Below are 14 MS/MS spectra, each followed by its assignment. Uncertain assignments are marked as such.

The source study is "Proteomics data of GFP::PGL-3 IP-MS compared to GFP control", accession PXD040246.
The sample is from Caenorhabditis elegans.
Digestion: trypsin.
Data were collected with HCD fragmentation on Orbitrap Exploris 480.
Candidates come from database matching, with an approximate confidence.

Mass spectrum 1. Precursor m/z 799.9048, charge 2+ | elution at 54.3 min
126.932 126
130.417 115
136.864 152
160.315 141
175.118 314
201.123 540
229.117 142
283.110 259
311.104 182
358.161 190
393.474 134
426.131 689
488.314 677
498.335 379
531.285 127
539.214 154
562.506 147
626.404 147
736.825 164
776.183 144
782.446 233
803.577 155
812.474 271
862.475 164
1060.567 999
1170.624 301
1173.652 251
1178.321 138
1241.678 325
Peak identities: y1 = 175.118; y7 = 862.475; y9 = 1060.567; y10 = 1173.652; b2 = 311.104; b3 = 426.131; b4 = 539.214; a2 = 283.110
Ranked matches:
* M[+15.9949]YDLPTDQFLAIR [0.60]

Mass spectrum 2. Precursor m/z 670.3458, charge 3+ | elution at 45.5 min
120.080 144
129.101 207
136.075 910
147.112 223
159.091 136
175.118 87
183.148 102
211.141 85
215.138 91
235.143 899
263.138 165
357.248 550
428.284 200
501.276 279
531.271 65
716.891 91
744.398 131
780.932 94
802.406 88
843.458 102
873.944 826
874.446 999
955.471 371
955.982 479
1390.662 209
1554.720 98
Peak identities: y1 = 147.112; y3 = 357.248; y4 = 428.284; y15++ = 873.944; y16++ = 955.471; b2 = 263.138; y1-H2O = 129.101; a2 = 235.143; Imm-Y = 136.075; y15++ isotope = 874.446
Ranked matches:
* VYGEEYRLEDDVIAPLK [0.90]
Share of listed intensity explained: 70%; Order not fixed by the main ion series: G3-I13, P15-L16

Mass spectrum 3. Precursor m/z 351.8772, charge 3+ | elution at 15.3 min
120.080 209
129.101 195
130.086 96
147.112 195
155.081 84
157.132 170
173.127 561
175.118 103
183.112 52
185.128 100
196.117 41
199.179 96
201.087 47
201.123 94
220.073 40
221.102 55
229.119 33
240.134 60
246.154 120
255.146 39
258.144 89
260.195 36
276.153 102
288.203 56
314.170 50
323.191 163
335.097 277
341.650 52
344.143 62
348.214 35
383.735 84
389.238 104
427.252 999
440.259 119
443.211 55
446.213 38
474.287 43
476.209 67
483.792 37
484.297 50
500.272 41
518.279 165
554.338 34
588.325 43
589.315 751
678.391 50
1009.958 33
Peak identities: y1 = 175.118; y4 = 440.259; y6++ = 348.214; y7++ = 383.735; y8++ = 427.252; y9++ = 483.792; b2 = 201.123; y2-NH3 = 255.146; b2-H2O = 183.112; a2 = 173.127; internal-SAV-H2O = 240.134; internal-SAV = 258.144
Ranked matches:
* SLSAVRPAPR [0.95]
Share of listed intensity explained: 38%; Order not fixed by the main ion series: V5-R6, P7-P9

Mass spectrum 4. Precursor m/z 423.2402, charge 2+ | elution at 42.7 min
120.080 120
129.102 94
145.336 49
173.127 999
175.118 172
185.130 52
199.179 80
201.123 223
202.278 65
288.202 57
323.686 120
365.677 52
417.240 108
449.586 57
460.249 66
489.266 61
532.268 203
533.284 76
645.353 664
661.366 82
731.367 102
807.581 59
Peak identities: y1 = 175.118; y2 = 288.202; y3 = 417.240; y4 = 532.268; y5 = 645.353; b2 = 201.123; a2 = 173.127
Ranked matches:
* SILDELR [0.90]
Share of listed intensity explained: 68%; Order not fixed by the main ion series: S1-I2

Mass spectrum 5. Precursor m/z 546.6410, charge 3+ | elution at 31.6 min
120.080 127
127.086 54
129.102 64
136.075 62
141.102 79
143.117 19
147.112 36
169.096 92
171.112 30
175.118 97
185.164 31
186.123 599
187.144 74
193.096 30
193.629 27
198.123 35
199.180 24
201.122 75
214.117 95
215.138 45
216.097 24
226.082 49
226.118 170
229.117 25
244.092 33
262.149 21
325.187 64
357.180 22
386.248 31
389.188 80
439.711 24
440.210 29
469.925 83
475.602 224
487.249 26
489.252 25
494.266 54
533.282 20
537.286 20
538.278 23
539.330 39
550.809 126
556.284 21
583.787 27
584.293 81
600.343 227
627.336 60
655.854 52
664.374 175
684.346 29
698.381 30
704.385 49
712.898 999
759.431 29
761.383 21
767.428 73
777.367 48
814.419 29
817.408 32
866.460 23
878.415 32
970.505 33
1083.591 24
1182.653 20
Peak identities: y1 = 175.118; y8++ = 494.266; y9++ = 550.809; y10++ = 600.343; y11++ = 664.374; y12++ = 712.898; y12+++ = 475.602; b2 = 214.117; y8-NH3 = 970.505; y9-NH3 = 1083.591; y10-NH3 = 1182.653; y11-NH3++ = 655.854; y12-NH3++ = 704.385; a2 = 186.123; internal-PQ-CO = 198.123; internal-PQ = 226.118; internal-VPQ = 325.187
Ranked matches:
* NVPQVLATQEINRR [0.90]
Share of listed intensity explained: 61%; Order not fixed by the main ion series: N1-V2, A7-R13

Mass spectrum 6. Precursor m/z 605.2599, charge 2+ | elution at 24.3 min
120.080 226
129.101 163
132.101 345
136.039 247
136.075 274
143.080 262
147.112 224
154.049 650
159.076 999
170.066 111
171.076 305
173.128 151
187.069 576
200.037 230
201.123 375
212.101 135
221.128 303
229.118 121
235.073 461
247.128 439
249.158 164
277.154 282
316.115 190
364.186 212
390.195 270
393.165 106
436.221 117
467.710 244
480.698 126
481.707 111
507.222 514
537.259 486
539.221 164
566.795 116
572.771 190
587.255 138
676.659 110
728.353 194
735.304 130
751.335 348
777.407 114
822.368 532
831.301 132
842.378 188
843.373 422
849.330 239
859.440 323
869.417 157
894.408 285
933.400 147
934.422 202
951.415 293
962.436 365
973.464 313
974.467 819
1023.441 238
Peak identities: none
Ranked matches: unassigned

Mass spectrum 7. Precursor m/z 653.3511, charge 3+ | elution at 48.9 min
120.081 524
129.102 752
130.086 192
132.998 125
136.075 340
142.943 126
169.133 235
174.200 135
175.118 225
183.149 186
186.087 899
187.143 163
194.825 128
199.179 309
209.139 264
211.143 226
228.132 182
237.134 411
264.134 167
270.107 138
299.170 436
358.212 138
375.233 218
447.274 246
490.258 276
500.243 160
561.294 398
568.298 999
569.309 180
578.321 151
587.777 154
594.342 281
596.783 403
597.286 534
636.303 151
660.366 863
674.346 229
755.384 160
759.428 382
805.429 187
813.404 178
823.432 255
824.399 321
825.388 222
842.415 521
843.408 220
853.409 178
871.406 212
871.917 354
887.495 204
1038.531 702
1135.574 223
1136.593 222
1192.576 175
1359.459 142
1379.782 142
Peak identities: y1 = 175.118; y6 = 755.384; y7 = 842.415; y9 = 1038.531; y10 = 1135.574; y10++ = 568.298; b2 = 237.134; b4 = 447.274; b5 = 594.342; b7 = 823.432; y7-H2O = 824.399; y7-NH3 = 825.388; y12-NH3++ = 674.346; b7-H2O = 805.429; a2 = 209.139; internal-PLF = 358.212; Imm-F = 120.081; Imm-Y = 136.075
Ranked matches:
* HVPLFQTPPVSAYQFAR [0.90]
Share of listed intensity explained: 38%; Order not fixed by the main ion series: H1-V2, P3-L4, Q6-T7, P9-V10, A12-A16

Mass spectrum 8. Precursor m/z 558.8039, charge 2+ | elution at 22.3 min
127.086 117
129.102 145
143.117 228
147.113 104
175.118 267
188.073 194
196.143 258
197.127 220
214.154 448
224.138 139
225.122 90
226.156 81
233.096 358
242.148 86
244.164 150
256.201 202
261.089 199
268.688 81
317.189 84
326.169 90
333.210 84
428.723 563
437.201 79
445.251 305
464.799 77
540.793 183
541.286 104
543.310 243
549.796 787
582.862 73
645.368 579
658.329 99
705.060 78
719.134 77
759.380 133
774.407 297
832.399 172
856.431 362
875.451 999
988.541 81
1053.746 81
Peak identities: y1 = 175.118; y3 = 317.189; y4 = 445.251; y6 = 645.368; y7 = 774.407; y8 = 875.451; y9 = 988.541; b2 = 242.148; b2-H2O = 224.138; b2-NH3 = 225.122; b3-NH3 = 326.169; a2 = 214.154; prec-H2O++ = 549.796
Ranked matches:
* QLTESLQAAR [0.99]
Share of listed intensity explained: 47%; Order not fixed by the main ion series: S5-L6

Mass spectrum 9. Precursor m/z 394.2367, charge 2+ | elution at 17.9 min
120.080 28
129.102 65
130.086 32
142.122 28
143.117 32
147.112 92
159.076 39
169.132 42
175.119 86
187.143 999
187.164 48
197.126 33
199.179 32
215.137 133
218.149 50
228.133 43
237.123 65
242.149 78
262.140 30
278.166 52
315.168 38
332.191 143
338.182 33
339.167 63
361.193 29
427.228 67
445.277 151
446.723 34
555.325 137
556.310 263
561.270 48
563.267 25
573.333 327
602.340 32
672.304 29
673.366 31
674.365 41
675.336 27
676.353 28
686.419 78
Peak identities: y1 = 147.112; y2 = 218.149; y3 = 332.191; y4 = 445.277; y5 = 573.333; y6 = 686.419; b2 = 215.137; y1-H2O = 129.102; y1-NH3 = 130.086; y3-NH3 = 315.168; y5-NH3 = 556.310; b2-H2O = 197.126; a2 = 187.143; internal-IN = 228.133; internal-LQ = 242.149; internal-QINA = 427.228
Ranked matches:
* TLQINAK [0.98]
Share of listed intensity explained: 71%; Order not fixed by the main ion series: none

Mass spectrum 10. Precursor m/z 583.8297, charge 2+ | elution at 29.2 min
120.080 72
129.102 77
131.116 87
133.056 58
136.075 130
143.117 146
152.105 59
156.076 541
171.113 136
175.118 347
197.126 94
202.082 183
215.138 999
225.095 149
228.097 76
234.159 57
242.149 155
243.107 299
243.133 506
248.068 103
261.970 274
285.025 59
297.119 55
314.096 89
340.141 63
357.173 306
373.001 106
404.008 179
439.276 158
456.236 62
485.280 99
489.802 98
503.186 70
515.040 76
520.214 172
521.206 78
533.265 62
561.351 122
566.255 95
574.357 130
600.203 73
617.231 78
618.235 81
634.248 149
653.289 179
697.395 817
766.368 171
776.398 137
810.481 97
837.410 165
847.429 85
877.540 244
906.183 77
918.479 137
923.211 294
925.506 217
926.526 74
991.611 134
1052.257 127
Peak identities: none
Ranked matches: not identified

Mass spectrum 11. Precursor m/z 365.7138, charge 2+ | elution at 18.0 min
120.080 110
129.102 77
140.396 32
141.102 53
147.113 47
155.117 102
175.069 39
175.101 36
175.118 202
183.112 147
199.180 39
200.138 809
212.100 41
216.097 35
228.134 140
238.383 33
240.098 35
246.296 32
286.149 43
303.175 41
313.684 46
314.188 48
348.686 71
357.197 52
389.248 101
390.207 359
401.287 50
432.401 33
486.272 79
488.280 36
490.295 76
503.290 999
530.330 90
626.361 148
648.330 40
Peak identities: y1 = 175.118; y2 = 303.175; y3 = 390.207; y4 = 503.290; b3 = 228.134; y2-NH3 = 286.149; a2 = 129.102; a3 = 200.138; prec-NH3++ = 357.197; internal-SQ = 216.097
Ranked matches:
* GVAISQR [0.50]

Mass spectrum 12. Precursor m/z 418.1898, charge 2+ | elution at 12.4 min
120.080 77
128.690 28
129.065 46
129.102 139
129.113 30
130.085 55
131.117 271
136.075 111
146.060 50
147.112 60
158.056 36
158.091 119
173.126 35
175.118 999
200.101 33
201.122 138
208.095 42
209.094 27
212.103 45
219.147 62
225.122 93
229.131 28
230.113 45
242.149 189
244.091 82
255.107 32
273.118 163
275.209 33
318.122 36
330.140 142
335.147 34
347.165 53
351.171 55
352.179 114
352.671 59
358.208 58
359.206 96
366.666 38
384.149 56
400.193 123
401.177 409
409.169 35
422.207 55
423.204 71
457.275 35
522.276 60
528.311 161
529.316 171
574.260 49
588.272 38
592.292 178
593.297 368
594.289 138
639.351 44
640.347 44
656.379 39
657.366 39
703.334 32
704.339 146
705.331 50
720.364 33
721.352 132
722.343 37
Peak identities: none
Ranked matches: unknown

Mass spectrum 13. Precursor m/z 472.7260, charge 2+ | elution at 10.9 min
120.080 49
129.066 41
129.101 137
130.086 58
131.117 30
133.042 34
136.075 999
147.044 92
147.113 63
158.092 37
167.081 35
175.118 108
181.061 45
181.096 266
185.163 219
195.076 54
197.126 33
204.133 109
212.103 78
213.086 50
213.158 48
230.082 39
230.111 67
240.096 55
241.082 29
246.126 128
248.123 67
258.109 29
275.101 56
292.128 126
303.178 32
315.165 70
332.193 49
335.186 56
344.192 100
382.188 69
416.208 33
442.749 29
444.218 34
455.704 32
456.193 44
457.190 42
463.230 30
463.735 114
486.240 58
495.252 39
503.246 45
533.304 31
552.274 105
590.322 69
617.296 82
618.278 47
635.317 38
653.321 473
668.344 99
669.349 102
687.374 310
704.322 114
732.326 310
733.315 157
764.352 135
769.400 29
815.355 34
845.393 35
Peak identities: y1 = 147.113; y2 = 204.133; y3 = 332.193; y4 = 495.252; y5 = 552.274; y6 = 653.321; b2 = 292.128; y1-H2O = 129.101; y1-NH3 = 130.086; y3-NH3 = 315.165; y6-H2O = 635.317; y7-NH3 = 764.352; y7-H2O++ = 382.188; b2-NH3 = 275.101; Imm-Y = 136.075
Ranked matches:
* YQTGYQGK [0.98]
Share of listed intensity explained: 41%; Order not fixed by the main ion series: Y1-Q2

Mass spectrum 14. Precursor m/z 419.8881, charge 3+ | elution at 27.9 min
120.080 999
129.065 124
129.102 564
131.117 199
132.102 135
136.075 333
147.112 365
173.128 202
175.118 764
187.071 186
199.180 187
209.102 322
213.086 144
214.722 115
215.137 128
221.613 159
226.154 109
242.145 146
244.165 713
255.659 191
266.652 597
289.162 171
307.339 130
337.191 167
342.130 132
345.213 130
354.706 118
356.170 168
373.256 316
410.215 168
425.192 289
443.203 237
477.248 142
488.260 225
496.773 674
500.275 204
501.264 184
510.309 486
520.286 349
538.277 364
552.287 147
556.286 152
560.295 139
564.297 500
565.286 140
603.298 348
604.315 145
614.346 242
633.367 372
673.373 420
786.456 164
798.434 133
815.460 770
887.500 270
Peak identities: y1 = 147.112; y2 = 244.165; y3 = 345.213; y5 = 603.298; b2 = 209.102; b3 = 356.170; b4 = 443.203; b5 = 556.286; y1-H2O = 129.102; y2-H2O = 226.154; b4-H2O = 425.192; b5-H2O = 538.277; Imm-F = 120.080
Ranked matches:
* AHFSIVEETPK [0.99]
Share of listed intensity explained: 31%; Order not fixed by the main ion series: A1-H2